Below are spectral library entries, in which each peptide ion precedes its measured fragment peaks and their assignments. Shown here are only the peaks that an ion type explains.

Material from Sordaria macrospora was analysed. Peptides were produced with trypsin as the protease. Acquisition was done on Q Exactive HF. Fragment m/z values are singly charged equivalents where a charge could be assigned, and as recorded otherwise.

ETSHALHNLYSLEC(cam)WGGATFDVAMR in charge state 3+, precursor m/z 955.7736
• 201.124=2 "int. SL"
• 243.134=2 "int. LE"
• 290.081=4 "int. EC(cam)"
• 306.162=3 "y2"
• 319.123=6 "int. C(cam)W-CO"
• 330.167=3 "int. SLE"
• 347.118=2 "int. C(cam)W"
• 377.197=7 "y3"
• 403.166=3 "int. LEC(cam)"
• 455.190=2 "b4"
• 476.266=21 "y4"
• 490.197=2 "int. SLEC(cam)"
• 508.215=2 "b5-H2O"
• 526.226=6 "b5"
• 574.778=3 "b10-H2O^2+"
• 591.290=9 "y5"
• 621.301=3 "b6-H2O"
• 639.309=6 "b6"
• 738.360=15 "y6"
• 758.354=3 "b7-H2O"
• 776.372=11 "b7"
• 839.409=22 "y7"
• 872.403=10 "b8-H2O"
• 890.413=28 "b8"
• 910.446=12 "y8"
• 967.469=36 "y9"
• 975.503=11 "a9"
• 985.482=13 "b9-H2O"
• 1003.498=36 "b9"
• 1006.479=6 "y10-H2O"
• 1024.489=100 "y10"
• 1138.567=8 "a10"
• 1148.542=5 "b10-H2O"
• 1166.559=27 "b10"
• 1210.568=40 "y11"
• 1235.582=49 "b11-H2O"
• 1253.592=26 "b11"
• 1348.666=13 "b12-H2O"
• 1366.679=4 "b12"
• 1370.600=29 "y12"
• 1477.697=4 "b13-H2O"
• 1478.700=6 "b13-NH3"
• 1495.719=29 "b13"
• 1499.643=7 "y13"
• 1500.634=8 "y13 M+1"
• 1637.748=4 "b14-H2O"
• 1655.753=9 "b14"
• 1699.765=2 "y15"
Conf.: 99%

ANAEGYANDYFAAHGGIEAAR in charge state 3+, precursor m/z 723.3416
• 110.072=16 "immonium H"
• 120.081=33 "immonium F"
• 136.076=54 "immonium Y"
• 158.093=16 "a2"
• 169.061=23 "b2-NH3"
• 175.119=40 "y1"
• 186.088=100 "b2"
• 257.125=28 "b3"
• 301.114=14 "int. AND"
• 317.192=13 "y3"
• 631.815=10 "y12^2+"
• 673.367=55 "y7"
• 781.871=14 "y15^2+"
• 810.425=75 "y8"
• 881.465=25 "y9"
• 952.503=30 "y10"
• 1099.569=23 "y11"
• 1782.817=19 "y17"
Conf.: 90%

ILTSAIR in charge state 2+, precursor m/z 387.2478
• 86.097=100 "immonium L/I"
• 158.093=2 "y1-NH3"
• 175.119=21 "y1"
• 199.181=42 "a2"
• 215.139=2 "int. LT"
• 227.176=11 "b2"
• 242.114=2 "int. TSA-H2O"
• 260.125=2 "int. TSA"
• 271.177=3 "y2-NH3"
• 288.205=2 "y2"
• 321.700=3 "y6-H2O^2+"
• 359.240=2 "y3"
• 446.274=9 "y4"
• 529.306=3 "y5-H2O"
• 547.322=55 "y5"
• 642.397=6 "y6-H2O"
• 660.406=13 "y6"
Conf.: 99%

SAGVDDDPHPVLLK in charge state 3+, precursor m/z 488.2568
• 110.072=21 "immonium H"
• 129.103=100 "y1-H2O"
• 130.087=25 "y1-NH3"
• 131.082=92 "a2"
• 147.113=40 "y1"
• 159.077=36 "b2"
• 216.099=25 "b3"
• 260.199=12 "y2"
• 272.125=9 "int. GVD"
• 310.213=13 "int. PVL"
• 346.088=12 "int. DDD"
• 373.284=10 "y3"
• 544.325=9 "int. PHPVL"
• 569.403=59 "y5"
• 652.841=6 "y12^2+"
• 706.461=11 "y6"
• 803.518=76 "y7"
• 1148.594=24 "y10"
Conf.: 99%

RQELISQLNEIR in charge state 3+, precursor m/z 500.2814
• 158.094=9 "y1-NH3"
• 175.120=44 "y1"
• 271.174=13 "y2-NH3"
• 288.203=35 "y2"
• 414.210=57 "b3"
• 417.247=9 "y3"
• 514.263=9 "y4-NH3"
• 527.295=100 "b4"
• 531.290=66 "y4"
• 612.386=21 "a5"
• 640.379=42 "b5"
• 644.375=64 "y5"
• 709.406=13 "b6-H2O"
• 727.415=13 "b6"
• 755.408=14 "y6-NH3"
• 772.438=40 "y6"
• 855.468=29 "b7"
• 859.464=38 "y7"
Conf.: 99%